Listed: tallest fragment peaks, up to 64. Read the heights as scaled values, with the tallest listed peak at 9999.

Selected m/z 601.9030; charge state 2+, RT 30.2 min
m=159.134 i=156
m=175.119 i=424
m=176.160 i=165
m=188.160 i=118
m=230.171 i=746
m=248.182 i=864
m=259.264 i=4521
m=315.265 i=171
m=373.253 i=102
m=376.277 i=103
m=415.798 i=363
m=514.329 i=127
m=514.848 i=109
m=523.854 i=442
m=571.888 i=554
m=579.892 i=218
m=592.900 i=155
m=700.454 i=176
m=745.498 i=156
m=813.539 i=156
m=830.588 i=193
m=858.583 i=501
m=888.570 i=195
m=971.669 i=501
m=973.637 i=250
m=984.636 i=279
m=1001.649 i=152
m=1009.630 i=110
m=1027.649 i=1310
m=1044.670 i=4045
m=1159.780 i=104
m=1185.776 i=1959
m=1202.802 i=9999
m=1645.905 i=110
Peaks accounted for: 175.119: y1, 230.171: whole tag, 514.848: b6++, 592.900: p-H2O++, 745.498: b3, 830.588: a4, 858.583: b4, 971.669: b5, 1202.802: p
Proposed peptide: (+229.16)-TK(+229.16)GILGR
How sure: strong, 90%
Molecular formula: C48[13C]8H101N13[15N]2O13; Intensity explained: 43%; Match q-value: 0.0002; Protein match: Large ribosomal subunit protein uL3 (rplC, P42920); Protein's organism: Bacillus subtilis; Precursor neutral mass: 1201.791 Da; Order not fixed by the main ion series: T1-G3

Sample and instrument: In terms of species, the sample is from Bacillus subtilis PY79. Protease for the digest: trypsin. Run on Orbitrap Fusion.